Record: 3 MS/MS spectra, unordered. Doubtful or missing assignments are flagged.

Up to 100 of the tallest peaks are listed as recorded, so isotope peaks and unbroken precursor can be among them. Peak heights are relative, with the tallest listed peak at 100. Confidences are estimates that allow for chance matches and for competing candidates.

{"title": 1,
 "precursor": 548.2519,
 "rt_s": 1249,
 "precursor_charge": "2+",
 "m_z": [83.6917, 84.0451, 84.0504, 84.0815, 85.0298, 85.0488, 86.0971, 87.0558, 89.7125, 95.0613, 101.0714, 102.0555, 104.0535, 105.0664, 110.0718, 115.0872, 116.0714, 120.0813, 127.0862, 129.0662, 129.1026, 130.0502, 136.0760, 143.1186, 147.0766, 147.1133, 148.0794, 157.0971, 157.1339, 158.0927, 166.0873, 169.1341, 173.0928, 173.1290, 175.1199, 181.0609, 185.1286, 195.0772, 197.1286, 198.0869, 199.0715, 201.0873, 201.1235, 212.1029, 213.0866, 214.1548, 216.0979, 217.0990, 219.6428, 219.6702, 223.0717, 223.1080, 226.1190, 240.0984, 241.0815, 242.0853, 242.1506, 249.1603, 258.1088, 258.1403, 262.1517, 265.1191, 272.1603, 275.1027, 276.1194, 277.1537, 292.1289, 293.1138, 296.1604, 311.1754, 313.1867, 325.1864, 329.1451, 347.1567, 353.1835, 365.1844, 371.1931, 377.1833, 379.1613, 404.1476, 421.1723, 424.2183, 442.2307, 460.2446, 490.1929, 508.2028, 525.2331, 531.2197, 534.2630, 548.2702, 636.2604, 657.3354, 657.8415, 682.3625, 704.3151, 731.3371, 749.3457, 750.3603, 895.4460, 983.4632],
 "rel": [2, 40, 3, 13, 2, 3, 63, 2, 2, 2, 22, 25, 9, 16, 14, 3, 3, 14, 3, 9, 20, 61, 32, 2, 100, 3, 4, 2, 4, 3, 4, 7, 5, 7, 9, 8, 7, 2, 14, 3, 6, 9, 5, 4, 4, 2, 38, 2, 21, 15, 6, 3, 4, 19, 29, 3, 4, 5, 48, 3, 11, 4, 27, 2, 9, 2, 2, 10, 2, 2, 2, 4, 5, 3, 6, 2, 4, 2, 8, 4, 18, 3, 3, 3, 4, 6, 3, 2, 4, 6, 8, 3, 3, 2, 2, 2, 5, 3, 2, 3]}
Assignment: SQYEQLAEQ (confidence 0.99)
Monoisotopic mass: 1094.4880 Da
Bond coverage: 7 of 8
Protein match: Keratin, type I cytoskeletal 10 (KRT10, P13645)
Position in protein: 323-331
Identified fragments:
m/z 84.0451: imm E-H2O
m/z 86.0971: imm L/I
m/z 101.0714: imm Q
m/z 102.0555: imm E
m/z 129.0662: y1-H2O
m/z 130.0502: y1-NH3
m/z 136.0760: imm Y
m/z 147.0766: y1
m/z 148.0794: y1 iso1
m/z 157.1339: internal-LA-CO
m/z 173.0928: internal-AE-CO
m/z 185.1286: internal-LA
m/z 198.0869: b2-H2O
m/z 199.0715: b2-NH3
m/z 201.0873: internal-AE
m/z 214.1548: internal-QL-CO
m/z 216.0979: b2
m/z 217.0990: b2 iso1
m/z 242.1506: internal-QL
m/z 258.1088: y2-H2O
m/z 265.1191: internal-YE-CO
m/z 275.1027: internal-YE-H2O
m/z 276.1194: y2
m/z 292.1289: internal-QY
m/z 293.1138: internal-YE
m/z 313.1867: internal-QLA
m/z 329.1451: y3-H2O
m/z 347.1567: y3
m/z 353.1835: internal-EQL-H2O
m/z 371.1931: internal-EQL
m/z 379.1613: b3
m/z 421.1723: internal-QYE
m/z 442.2307: y4-H2O
m/z 460.2446: y4
m/z 490.1929: b4-H2O
m/z 508.2028: b4
m/z 636.2604: b5
m/z 731.3371: b6-H2O
m/z 749.3457: b6

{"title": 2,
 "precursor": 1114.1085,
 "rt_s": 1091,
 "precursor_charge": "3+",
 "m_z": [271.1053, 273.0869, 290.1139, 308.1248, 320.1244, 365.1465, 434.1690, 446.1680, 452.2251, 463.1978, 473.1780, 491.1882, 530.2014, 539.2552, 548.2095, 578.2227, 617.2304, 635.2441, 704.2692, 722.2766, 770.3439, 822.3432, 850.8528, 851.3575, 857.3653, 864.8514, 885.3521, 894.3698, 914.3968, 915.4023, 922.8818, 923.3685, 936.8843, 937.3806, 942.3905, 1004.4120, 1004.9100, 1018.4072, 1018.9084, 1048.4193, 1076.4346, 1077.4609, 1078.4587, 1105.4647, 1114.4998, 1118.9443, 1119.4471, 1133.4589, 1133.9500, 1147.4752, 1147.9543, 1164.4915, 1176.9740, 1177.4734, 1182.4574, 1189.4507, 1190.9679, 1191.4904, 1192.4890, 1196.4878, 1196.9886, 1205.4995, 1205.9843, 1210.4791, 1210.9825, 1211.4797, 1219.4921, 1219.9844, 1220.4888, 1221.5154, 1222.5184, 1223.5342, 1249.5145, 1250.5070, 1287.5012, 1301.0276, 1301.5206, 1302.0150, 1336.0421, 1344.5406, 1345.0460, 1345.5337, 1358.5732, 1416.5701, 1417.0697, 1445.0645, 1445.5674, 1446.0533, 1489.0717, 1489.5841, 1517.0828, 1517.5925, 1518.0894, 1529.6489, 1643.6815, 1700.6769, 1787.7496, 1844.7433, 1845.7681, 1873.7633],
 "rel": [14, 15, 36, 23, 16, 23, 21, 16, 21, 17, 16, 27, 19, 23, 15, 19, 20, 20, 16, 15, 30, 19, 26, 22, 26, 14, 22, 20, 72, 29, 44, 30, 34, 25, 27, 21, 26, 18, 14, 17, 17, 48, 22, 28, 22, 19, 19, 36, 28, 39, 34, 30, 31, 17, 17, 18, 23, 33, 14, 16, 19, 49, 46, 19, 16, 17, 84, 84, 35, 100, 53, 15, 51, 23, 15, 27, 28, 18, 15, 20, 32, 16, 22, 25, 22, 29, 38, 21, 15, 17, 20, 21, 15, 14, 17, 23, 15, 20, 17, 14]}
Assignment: GSYGSGGSSYGSGGGS[+27.9949]YGSGGGGGGHGSYGSGSSSGGYR (confidence 0.40); alternatively GSYGSGGSSYGSGGGSYGS[+27.9949]GGGGGGHGSYGSGSSSGGYR (confidence 0.35); alternatively GSYGSGGSSYGS[+27.9949]GGGSYGSGGGGGGHGSYGSGSSSGGYR (confidence 0.10); alternatively anything else (confidence 0.15)
The peaks do not settle the modification site.
Protein match: Keratin, type II cytoskeletal 1 (KRT1, P04264)
Position in protein: 550-588
Identified fragments under the best match:
m/z 290.1139: b3-H2O
m/z 308.1248: b3
m/z 365.1465: b4
m/z 434.1690: b5-H2O
m/z 452.2251: y4
m/z 491.1882: b6-H2O
m/z 539.2552: y5
m/z 548.2095: b7-H2O
m/z 635.2441: b8-H2O
m/z 722.2766: b9-H2O
m/z 770.3439: y8
m/z 822.3432: y19++
m/z 850.8528: y20++
m/z 851.3575: y20++ iso1
m/z 857.3653: y9
m/z 885.3521: b10-H2O
m/z 894.3698: y21++
m/z 914.3968: y10
m/z 915.4023: y10 iso1
m/z 922.8818: y22++
m/z 1004.4120: y23++
m/z 1004.9100: y23++ iso1
m/z 1077.4609: y11
m/z 1078.4587: y11 iso1
m/z 1118.9443: y26++
m/z 1119.4471: y26++ iso1
m/z 1147.4752: y27++
m/z 1164.4915: y12
m/z 1182.4574: y28-NH3++
m/z 1190.9679: y28++
m/z 1210.4791: y29-H2O++
m/z 1210.9825: y29-H2O++ iso1
m/z 1211.4797: y29-H2O++ iso2
m/z 1219.4921: y29++
m/z 1219.9844: y29++ iso1
m/z 1220.4888: y29++ iso2
m/z 1221.5154: y13
m/z 1222.5184: y13 iso1
m/z 1301.0276: y30++
m/z 1301.5206: y30++ iso1
m/z 1302.0150: y30++ iso2
m/z 1336.0421: y31-NH3++
m/z 1344.5406: y31++
m/z 1345.0460: y31++ iso1
m/z 1358.5732: y14
m/z 1416.5701: y33++
m/z 1417.0697: y33++ iso1
m/z 1445.0645: b35++
m/z 1445.5674: b35++ iso1
m/z 1517.0828: y36++
m/z 1517.5925: y36++ iso1
m/z 1518.0894: y36++ iso2
m/z 1529.6489: y17
m/z 1643.6815: y19
m/z 1700.6769: y20
m/z 1787.7496: y21
m/z 1844.7433: y22

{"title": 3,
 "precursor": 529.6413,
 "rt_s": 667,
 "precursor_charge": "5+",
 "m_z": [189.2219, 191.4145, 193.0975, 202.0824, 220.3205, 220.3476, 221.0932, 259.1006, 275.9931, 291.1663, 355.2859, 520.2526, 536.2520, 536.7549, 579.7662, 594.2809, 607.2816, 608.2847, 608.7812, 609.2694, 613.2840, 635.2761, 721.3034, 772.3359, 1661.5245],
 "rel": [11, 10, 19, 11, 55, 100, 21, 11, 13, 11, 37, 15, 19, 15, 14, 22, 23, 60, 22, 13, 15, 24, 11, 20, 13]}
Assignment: YGSGGGSKGGSISGGGYGSGGGKHS[+27.9949]SGGGSR (confidence 0.30); alternatively anything else (confidence 0.70)
Identified fragments:
m/z 193.0975: a2
m/z 202.0824: internal-GSG
m/z 221.0932: b2
m/z 520.2526: y6
m/z 536.2520: y12++
m/z 536.7549: y12++ iso1
m/z 579.7662: y13++
m/z 608.2847: y14++
m/z 608.7812: y14++ iso1
m/z 635.2761: y7
m/z 772.3359: y8

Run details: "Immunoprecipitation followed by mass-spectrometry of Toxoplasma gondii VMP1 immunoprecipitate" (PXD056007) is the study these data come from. In terms of species, the sample is from Toxoplasma gondii RH. Sample conditions: strain: RH TIR1; material: tachyzoites grown in human foreskin fibroblasts; genotype: parental (RHTIR1); treatment: no auxin (IAA); time: 48 h post-infection; extract: anti-HA immunoprecipitate. Protease for the digest: trypsin. Acquisition details: instrument Q Exactive HF, fragmentation HCD.